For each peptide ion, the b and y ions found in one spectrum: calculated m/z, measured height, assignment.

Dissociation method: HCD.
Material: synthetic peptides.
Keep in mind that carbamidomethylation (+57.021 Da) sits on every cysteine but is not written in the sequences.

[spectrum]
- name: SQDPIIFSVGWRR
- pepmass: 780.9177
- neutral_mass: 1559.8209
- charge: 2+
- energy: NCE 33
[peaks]
{175.1190, 5%} "y(1)"
{216.0979, 3%} "b(2)"
{331.1248, 4%} "b(3)"
{428.1776, 1%} "b(4)"
{510.7905, 2%} "y(8)^2"
{541.2617, 2%} "b(5)"
{574.3209, 1%} "y(4)"
{615.8589, 100%} "y(10)^2"
{654.3457, 1%} "b(6)"
{673.3724, 3%} "y(11)^2"
{760.4213, 2%} "y(6)"
{907.4897, 3%} "y(7)"
{1020.5737, 2%} "y(8)"
{1230.7106, 1%} "y(10)"

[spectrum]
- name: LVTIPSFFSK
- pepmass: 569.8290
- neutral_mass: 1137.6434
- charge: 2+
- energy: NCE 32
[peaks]
{213.1598, 33%} "b(2)"
{234.1448, 4%} "y(2)"
{314.2074, 21%} "b(3)"
{356.6869, 10%} "y(6)^2"
{381.2133, 9%} "y(3)"
{528.2817, 7%} "y(4)"
{615.3137, 4%} "y(5)"
{712.3665, 100%} "y(6)"
{825.4505, 8%} "y(7)"
{926.4982, 37%} "y(8)"
{1025.5667, 3%} "y(9)"

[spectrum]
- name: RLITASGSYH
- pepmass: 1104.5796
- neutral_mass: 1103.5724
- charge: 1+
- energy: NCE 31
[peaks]
{156.0768, 34%} "y(1)"
{383.2765, 28%} "b(3)"
{463.1936, 23%} "y(4)"
{484.3242, 22%} "b(4)"
{550.2256, 35%} "y(5)"
{555.3613, 21%} "b(5)"
{621.2627, 39%} "y(6)"
{642.3933, 26%} "b(6)"
{722.3104, 36%} "y(7)"
{786.4468, 24%} "b(8)"
{835.3945, 31%} "y(8)"
{948.4785, 28%} "y(9)"
{949.5101, 100%} "b(9)"

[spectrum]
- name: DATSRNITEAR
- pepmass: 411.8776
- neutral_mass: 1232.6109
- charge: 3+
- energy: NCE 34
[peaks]
{175.1190, 26%} "y(1)"
{187.0713, 20%} "b(2)"
{238.6268, 2%} "y(4)^2"
{246.1561, 46%} "y(2)"
{288.1190, 2%} "b(3)"
{375.1987, 24%} "y(3)"
{430.2408, 5%} "y(7)^2"
{473.7569, 39%} "y(8)^2"
{476.2463, 39%} "y(4)"
{524.2807, 100%} "y(9)^2"
{531.2521, 2%} "b(5)"
{559.7993, 6%} "y(10)^2"
{589.3304, 4%} "y(5)"
{645.2951, 7%} "b(6)"
{703.3734, 5%} "y(6)"
{758.3792, 2%} "b(7)"

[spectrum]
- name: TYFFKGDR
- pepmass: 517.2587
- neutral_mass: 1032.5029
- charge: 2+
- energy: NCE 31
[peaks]
{175.1190, 16%} "y(1)"
{265.1183, 40%} "b(2)"
{311.6690, 5%} "y(5)^2"
{347.1674, 21%} "y(3)"
{385.2032, 44%} "y(6)^2"
{412.1867, 10%} "b(3)"
{466.7349, 17%} "y(7)^2"
{475.2623, 33%} "y(4)"
{622.3307, 58%} "y(5)"
{769.3992, 100%} "y(6)"
{859.3985, 2%} "b(7)"
{932.4625, 5%} "y(7)"

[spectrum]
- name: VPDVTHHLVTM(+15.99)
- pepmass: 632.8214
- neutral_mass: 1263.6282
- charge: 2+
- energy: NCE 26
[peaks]
{166.0532, 31%} "y(1)"
{197.1284, 5%} "b(2)"
{267.1009, 64%} "y(2)"
{312.1554, 10%} "b(3)"
{366.1693, 8%} "y(3)"
{411.2238, 5%} "b(4)"
{450.2403, 11%} "b(8)^2"
{477.2473, 2%} "y(8)^2"
{479.2534, 4%} "y(4)"
{499.7745, 12%} "b(9)^2"
{534.7607, 6%} "y(9)^2"
{550.2984, 14%} "b(10)^2"
{583.2872, 100%} "y(10)^2"
{616.3123, 7%} "y(5)"
{649.3304, 5%} "b(6)"
{753.3712, 6%} "y(6)"
{786.3893, 7%} "b(7)"
{854.4189, 14%} "y(7)"
{899.4734, 29%} "b(8)"
{953.4873, 6%} "y(8)"
{998.5418, 49%} "b(9)"
{1068.5143, 20%} "y(9)"
{1099.5895, 8%} "b(10)"
{1165.5670, 7%} "y(10)"

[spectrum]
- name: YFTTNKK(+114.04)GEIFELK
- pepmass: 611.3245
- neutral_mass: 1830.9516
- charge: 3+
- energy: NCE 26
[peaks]
{147.1128, 3%} "y(1)"
{260.1969, 7%} "y(2)"
{311.1390, 14%} "b(2)"
{389.2395, 1%} "y(3)"
{412.1867, 3%} "b(3)"
{536.3079, 3%} "y(4)"
{539.3006, 2%} "y(8)^2"
{603.3481, 2%} "y(9)^2"
{649.3920, 2%} "y(5)"
{660.3695, 7%} "y(10)^2"
{710.8934, 16%} "y(11)^2"
{761.4172, 100%} "y(12)^2"
{786.8883, 2%} "b(12)^2"
{834.9514, 23%} "y(13)^2"
{835.4560, 27%} "y(7)"
{1077.5939, 2%} "y(8)"

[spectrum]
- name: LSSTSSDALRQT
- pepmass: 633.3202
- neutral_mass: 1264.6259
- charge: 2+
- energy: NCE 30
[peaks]
{120.0655, 5%} "y(1)"
{201.1234, 66%} "b(2)"
{248.1241, 9%} "y(2)"
{288.1554, 5%} "b(3)"
{389.2031, 5%} "b(4)"
{404.2252, 38%} "y(3)"
{439.2223, 4%} "y(8)^2"
{476.2351, 2%} "b(5)"
{489.7462, 5%} "y(9)^2"
{509.7618, 3%} "b(10)^2"
{517.3093, 26%} "y(4)"
{533.2622, 6%} "y(10)^2"
{563.2672, 2%} "b(6)"
{573.7911, 4%} "b(11)^2"
{576.7782, 4%} "y(11)^2"
{588.3464, 39%} "y(5)"
{678.2941, 3%} "b(7)"
{703.3734, 39%} "y(6)"
{749.3312, 2%} "b(8)"
{790.4053, 76%} "y(7)"
{862.4153, 2%} "b(9)"
{877.4374, 100%} "y(8)"
{978.4850, 43%} "y(9)"
{1018.5164, 12%} "b(10)"
{1065.5171, 71%} "y(10)"
{1152.5491, 40%} "y(11)"

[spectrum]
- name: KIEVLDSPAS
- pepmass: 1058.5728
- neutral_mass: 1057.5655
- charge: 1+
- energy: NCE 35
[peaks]
{177.0870, 4%} "y(2)"
{242.1863, 28%} "b(2)"
{274.1397, 93%} "y(3)"
{361.1718, 31%} "y(4)"
{371.2289, 58%} "b(3)"
{470.2973, 81%} "b(4)"
{476.1987, 4%} "y(5)"
{583.3813, 93%} "b(5)"
{589.2828, 7%} "y(6)"
{688.3512, 7%} "y(7)"
{698.4083, 100%} "b(6)"
{785.4404, 84%} "b(7)"
{882.4931, 8%} "b(8)"
{953.5302, 20%} "b(9)"

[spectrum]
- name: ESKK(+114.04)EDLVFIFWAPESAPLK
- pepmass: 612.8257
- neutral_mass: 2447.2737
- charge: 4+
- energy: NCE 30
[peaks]
{147.1128, 6%} "y(1)"
{260.1969, 1%} "y(2)"
{357.2496, 19%} "y(3)"
{371.2107, 81%} "y(7)^2"
{406.7292, 6%} "y(8)^2"
{428.2867, 3%} "y(4)"
{499.7689, 2%} "y(9)^2"
{515.3188, 15%} "y(5)"
{522.2720, 3%} "b(8)^2"
{546.2838, 2%} "b(12)^3"
{573.3031, 4%} "y(10)^2"
{595.8062, 17%} "b(9)^2"
{629.8452, 5%} "y(11)^2"
{644.3614, 14%} "y(6)"
{652.3483, 17%} "b(10)^2"
{703.3793, 3%} "y(12)^2"
{716.3574, 2%} "b(5)"
{725.8824, 14%} "b(11)^2"
{741.4141, 100%} "y(7)"
{812.4512, 13%} "y(8)"
{818.9221, 3%} "b(12)^2"
{831.3843, 1%} "b(6)"
{854.4407, 3%} "b(13)^2"
{944.4683, 2%} "b(7)"
{998.5306, 6%} "y(9)"
{1043.5367, 6%} "b(8)"
{1145.5990, 1%} "y(10)"
{1190.6052, 5%} "b(9)"
{1303.6892, 3%} "b(10)"
{1450.7577, 2%} "b(11)"

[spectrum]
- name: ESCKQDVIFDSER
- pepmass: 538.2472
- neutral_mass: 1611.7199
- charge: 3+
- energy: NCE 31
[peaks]
{175.1190, 10%} "y(1)"
{217.0819, 5%} "b(2)"
{327.1481, 5%} "y(5)^2"
{374.6501, 4%} "b(6)^2"
{383.6901, 3%} "y(6)^2"
{391.1936, 32%} "y(3)"
{424.1844, 3%} "b(7)^2"
{506.2205, 39%} "y(4)"
{633.2661, 1%} "b(5)"
{653.2889, 100%} "y(5)"
{655.2901, 1%} "b(11)^2"
{698.8299, 1%} "y(11)^2"
{742.3459, 1%} "y(12)^2"
{748.2930, 15%} "b(6)"
{766.3730, 39%} "y(6)"
{847.3615, 22%} "b(7)"
{865.4414, 1%} "y(7)"
{960.4455, 3%} "b(8)"